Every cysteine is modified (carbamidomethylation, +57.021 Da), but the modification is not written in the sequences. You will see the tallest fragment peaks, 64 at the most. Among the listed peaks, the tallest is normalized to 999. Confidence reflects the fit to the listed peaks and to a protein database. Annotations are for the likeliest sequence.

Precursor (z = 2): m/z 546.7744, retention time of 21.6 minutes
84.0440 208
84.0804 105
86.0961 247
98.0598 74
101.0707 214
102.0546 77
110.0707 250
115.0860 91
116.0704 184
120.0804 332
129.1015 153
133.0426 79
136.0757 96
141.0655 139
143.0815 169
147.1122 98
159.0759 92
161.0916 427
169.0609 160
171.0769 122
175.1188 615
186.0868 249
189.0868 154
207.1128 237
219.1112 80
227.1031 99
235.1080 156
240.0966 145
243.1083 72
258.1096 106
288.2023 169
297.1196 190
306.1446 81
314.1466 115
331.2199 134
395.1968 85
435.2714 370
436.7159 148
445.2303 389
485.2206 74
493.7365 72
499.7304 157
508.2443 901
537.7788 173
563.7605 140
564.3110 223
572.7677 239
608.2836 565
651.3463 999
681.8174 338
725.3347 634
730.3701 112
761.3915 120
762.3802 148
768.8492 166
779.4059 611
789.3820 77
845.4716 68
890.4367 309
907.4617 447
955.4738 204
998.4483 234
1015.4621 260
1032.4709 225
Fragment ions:
651.3463,y(5)
175.1188,y(1)
779.4059,y(6)
907.4617,y(7)
445.2303,y(7)-H2O^2
435.2714,y(3)
120.0804,immonium F
890.4367,y(7)-NH3
186.0868,b(2)
86.0961,immonium L/I
564.3110,y(4)
101.0707,immonium Q
84.0440,immonium E-H2O
297.1196,b(3)-NH3
288.2023,y(2)
169.0609,b(2)-NH3
762.3802,y(6)-NH3
761.3915,y(6)-H2O
314.1466,b(3)
102.0546,immonium E
243.1083,NQ internal
Likeliest peptide: ANQQSEFIR
How sure: 99%
Mods: none
Molecular formula: C46H73N15O16
Error: -1.6 ppm
Explained intensity: 43%
Neutral mass: 1091.534 Da
Order not fixed by the main ion series: A1-N2

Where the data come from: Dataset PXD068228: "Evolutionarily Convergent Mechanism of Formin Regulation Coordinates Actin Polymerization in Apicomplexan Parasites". Origin (species): Toxoplasma gondii ME49. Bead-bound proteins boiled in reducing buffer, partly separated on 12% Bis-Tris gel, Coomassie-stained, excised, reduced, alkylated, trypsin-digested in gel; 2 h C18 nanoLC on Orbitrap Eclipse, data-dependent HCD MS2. The sample: strain: ME49; extract: in-gel tryptic digest. Digested with trypsin. Measured on Orbitrap Eclipse.